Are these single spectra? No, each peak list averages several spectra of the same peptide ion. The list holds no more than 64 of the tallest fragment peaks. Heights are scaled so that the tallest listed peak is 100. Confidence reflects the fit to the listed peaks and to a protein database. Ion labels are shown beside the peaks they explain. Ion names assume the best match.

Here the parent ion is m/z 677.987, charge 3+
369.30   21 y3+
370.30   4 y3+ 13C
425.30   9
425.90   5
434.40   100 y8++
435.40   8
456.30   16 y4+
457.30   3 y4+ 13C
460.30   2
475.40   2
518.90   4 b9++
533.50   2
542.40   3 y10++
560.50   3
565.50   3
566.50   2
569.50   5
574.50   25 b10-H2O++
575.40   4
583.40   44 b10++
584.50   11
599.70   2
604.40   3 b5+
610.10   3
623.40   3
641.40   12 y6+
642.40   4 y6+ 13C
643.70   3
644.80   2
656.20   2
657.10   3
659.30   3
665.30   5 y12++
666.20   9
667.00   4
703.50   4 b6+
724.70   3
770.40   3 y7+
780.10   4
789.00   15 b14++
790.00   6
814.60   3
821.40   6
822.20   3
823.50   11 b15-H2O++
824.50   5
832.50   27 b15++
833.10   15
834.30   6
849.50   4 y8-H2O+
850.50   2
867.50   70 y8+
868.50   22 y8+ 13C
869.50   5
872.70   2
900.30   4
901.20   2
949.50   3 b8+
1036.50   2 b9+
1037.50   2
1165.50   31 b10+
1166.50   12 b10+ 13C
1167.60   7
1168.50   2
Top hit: KM(ox)SLQVMDSEPEGQSPPR 95%
Molecular formula: C83H138N24O31S2
Intensity explained: 73%
Cleavages seen: 9 of 17
Source protein: Phospholipid phosphatase-related protein type 4 (Plppr4, Q7TMB7)
Position in protein: 460-477
Species: Rattus norvegicus
Order taken from the database: K1-Q5, M7-D8, G13-Q14, P16-R18

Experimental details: In terms of species, the sample is from Rattus norvegicus. Peptide fragmentation: CID. Expect fragment mass errors of up to 0.5 m/z.